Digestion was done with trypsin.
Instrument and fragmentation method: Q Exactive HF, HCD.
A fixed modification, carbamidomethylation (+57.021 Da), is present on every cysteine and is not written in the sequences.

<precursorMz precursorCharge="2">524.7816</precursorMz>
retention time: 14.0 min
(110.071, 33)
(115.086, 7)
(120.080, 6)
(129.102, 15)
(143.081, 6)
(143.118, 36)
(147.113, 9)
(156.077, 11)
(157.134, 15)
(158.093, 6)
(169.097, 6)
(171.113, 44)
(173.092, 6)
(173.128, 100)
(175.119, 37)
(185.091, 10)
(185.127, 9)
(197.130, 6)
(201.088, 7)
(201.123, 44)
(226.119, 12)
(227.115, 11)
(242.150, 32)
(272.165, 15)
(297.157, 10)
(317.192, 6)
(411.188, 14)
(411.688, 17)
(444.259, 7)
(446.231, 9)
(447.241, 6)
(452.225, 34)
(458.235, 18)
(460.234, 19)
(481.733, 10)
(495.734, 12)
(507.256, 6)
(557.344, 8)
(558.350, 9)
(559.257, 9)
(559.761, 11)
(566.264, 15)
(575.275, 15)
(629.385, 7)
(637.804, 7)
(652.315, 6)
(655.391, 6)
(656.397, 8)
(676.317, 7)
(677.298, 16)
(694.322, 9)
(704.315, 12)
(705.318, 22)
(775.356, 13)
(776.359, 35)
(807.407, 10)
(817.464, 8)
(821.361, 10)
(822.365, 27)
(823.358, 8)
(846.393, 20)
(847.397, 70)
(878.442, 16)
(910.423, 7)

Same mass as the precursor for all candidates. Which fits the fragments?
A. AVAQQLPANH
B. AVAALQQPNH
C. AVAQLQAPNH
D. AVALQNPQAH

Option D. b and y ions matched in the spectrum: 5 for A, 5 for B, 6 for C and 9 for D.

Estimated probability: 99%
Peak assignments: y1 at 156.077, y2 at 227.115, y4 at 452.225, y5 at 566.264, y6 at 694.322, y7 at 807.407, y8 at 878.442, b2 at 171.113, b3 at 242.150, y6-17 at 677.298, a2 at 143.118, internal PQA at 297.157, immonium H at 110.071